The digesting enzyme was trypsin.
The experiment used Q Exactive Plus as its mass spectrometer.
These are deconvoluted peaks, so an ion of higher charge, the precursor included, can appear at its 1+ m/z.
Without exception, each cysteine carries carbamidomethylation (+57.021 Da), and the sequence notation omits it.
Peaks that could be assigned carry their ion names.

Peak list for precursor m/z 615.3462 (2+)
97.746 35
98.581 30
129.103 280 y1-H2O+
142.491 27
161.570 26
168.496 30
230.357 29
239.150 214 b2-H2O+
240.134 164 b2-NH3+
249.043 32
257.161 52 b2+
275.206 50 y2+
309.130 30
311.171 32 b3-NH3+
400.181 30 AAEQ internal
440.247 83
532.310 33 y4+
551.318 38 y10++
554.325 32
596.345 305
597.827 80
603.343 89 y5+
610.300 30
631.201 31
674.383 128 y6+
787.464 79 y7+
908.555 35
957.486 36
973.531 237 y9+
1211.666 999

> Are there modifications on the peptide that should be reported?
Negative.

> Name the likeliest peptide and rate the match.
QKADLAAEQKK
How sure: 99%

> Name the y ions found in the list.
y2, y4, y5, y6, y7, y9 and y10.

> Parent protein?
Chemotaxis protein MotB (SAMN05444388_10823, A0A1M6PAU9), residues 77 to 87; number of other genes with the same peptide: 1.

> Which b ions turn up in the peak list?
b2.